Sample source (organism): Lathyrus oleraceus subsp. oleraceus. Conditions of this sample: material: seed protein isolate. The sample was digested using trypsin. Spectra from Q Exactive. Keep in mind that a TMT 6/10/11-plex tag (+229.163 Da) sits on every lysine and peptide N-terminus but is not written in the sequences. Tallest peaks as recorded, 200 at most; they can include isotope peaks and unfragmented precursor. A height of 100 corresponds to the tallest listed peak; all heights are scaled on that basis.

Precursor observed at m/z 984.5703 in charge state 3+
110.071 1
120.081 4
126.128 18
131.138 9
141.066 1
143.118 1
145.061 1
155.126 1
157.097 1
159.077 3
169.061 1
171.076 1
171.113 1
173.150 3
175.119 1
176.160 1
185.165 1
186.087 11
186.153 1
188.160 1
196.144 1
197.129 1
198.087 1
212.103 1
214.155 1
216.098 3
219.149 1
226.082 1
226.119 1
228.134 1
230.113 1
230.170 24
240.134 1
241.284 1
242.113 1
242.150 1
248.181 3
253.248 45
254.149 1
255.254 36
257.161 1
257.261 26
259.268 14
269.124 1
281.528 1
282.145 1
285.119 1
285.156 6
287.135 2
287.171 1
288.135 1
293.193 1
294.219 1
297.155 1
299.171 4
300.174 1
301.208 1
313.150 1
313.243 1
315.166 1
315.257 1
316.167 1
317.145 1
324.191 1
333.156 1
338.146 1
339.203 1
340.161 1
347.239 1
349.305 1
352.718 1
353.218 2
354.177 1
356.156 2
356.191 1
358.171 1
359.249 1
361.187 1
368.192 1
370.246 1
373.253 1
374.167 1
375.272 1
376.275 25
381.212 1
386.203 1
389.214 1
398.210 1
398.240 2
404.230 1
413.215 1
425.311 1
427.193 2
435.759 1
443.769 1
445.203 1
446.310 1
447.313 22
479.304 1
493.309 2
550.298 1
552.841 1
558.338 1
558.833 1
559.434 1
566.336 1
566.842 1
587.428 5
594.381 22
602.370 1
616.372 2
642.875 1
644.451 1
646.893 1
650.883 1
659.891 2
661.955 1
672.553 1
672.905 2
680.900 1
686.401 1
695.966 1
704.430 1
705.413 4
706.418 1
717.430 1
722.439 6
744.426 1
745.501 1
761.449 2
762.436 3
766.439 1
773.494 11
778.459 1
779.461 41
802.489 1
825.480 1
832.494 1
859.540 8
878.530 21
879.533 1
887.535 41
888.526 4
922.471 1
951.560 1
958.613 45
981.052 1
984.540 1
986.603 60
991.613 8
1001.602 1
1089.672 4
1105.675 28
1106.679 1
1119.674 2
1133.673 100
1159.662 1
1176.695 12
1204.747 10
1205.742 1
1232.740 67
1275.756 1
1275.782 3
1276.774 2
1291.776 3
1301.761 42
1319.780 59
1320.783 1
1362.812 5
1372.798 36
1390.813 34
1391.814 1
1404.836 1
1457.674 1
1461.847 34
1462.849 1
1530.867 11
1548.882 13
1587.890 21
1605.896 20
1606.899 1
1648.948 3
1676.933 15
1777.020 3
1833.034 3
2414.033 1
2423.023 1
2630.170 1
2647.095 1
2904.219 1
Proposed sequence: KGENVFVSAASGAVGQLVGQFAK
Match confidence: 99%
Explained intensity: 80%; Backbone bonds with an ion: 22 of 22; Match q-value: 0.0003; Precursor neutral mass: 2950.689 Da; Order not shown by the fragments: none
Ions assigned:
  120.081 F immonium
  126.128 reporter ion
  131.138 reporter ion
  141.066 int. SA-H2O
  143.118 int. AV-CO
  145.061 int. SG
  157.097 int. VG
  159.077 int. SA
  171.113 int. AV
  186.087 int. GQ
  198.087 int. ASG-H2O
  212.103 int. SAA-H2O
  214.155 int. QL-CO
  216.098 int. ASG
  228.134 int. GAV
  230.113 int. SAA
  230.170 intact tag
  242.150 int. QL
  285.156 int. VGQ
  287.135 int. AASG
  288.135 int. AASG isotope
  294.219 b1²⁺
  299.171 int. GQL
  300.174 int. GQL isotope
  315.166 int. SGAV
  316.167 int. SGAV isotope
  317.145 int. SAAS
  333.156 int. GQF
  356.191 int. AVGQ
  359.249 y1-NH3
  361.187 int. NVF
  376.275 y1
  398.240 int. VGQL
  435.759 b4-NH3²⁺
  447.313 y2
  558.338 b6-H2O²⁺
  559.434 a1
  587.428 b1
  594.381 y3
  644.451 b2
  704.430 y4-H2O
  705.413 y4-NH3
  706.418 y4-NH3 isotope
  722.439 y4
  745.501 a3
  762.436 y5-NH3
  773.494 b3
  779.461 y5
  859.540 a4
  878.530 y6
  879.533 y6 isotope
  887.535 b4
  958.613 a5
  981.052 b16²⁺
  986.603 b5
  991.613 y7
  1105.675 a6
  1106.679 a6 isotope
  1119.674 y8
  1133.673 b6
  1159.662 y9-NH3
  1176.695 y9
  1204.747 a7
  1205.742 a7 isotope
  1232.740 b7
  1275.756 y10
  1291.776 a8
  1301.761 b8-H2O
  1319.780 b8
  1320.783 b8 isotope
  1362.812 a9
  1372.798 b9-H2O
  1390.813 b9
  1391.814 b9 isotope
  1461.847 b10
  1462.849 b10 isotope
  1530.867 b11-H2O
  1548.882 b11
  1587.890 b12-H2O
  1605.896 b12
  1606.899 b12 isotope
  1648.948 a13
  1676.933 b13
  1833.034 b15